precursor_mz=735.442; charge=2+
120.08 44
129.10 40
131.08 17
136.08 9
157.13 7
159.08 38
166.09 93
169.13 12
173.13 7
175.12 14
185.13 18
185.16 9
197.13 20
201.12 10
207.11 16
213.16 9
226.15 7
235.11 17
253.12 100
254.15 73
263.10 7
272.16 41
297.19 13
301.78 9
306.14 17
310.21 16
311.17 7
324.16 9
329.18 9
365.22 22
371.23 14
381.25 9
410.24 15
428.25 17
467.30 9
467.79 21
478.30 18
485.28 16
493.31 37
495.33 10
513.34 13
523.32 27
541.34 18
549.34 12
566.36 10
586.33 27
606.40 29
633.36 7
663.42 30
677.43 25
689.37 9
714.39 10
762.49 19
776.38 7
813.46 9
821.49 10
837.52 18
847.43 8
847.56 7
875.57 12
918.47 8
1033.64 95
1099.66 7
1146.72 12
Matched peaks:
166.09 → y1
253.12 → y2
324.16 → y3
633.36 → y6
1099.66 → y11
159.08 → b2
272.16 → b3
371.23 → b4
428.25 → b5
541.34 → b6
837.52 → b9
467.79 → b10++
1033.64 → b11
1146.72 → b12
235.11 → y2-H2O
306.14 → y3-H2O
254.15 → b3-H2O
410.24 → b5-H2O
523.32 → b6-H2O
131.08 → a2
513.34 → a6
157.13 → int. IA-CO
169.13 → int. PV-CO
185.13 → int. IA
185.16 → int. IV-CO
197.13 → int. PV
213.16 → int. IV
226.15 → int. KP
297.19 → int. KPA
310.21 → int. PVI
365.22 → int. PAPV
381.25 → int. APVI
478.30 → int. PAPVI
549.34 → int. PAPVIA
120.08 → F immonium
Suggested sequence: GTIVGIKPAPVIASF
Assignment confidence: 99%
Share of listed intensity explained: 68%
Cleavages seen: 11 of 14
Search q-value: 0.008
From protein: Subtilisin-like protease SBT1.6 (SBT1.6, O49607)
Location: 471-485
Species: Arabidopsis thaliana
Measured neutral mass: 1468.869 Da
Cleavage: one end was not made by the enzyme
Residues the ladder does not order: G1-T2, K7-A9

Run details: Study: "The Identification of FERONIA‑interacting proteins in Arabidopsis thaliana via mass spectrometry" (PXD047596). Source species: Arabidopsis thaliana. Digested with trypsin. The fragmentation method was HCD, and the measurements were made on Q Exactive HF-X.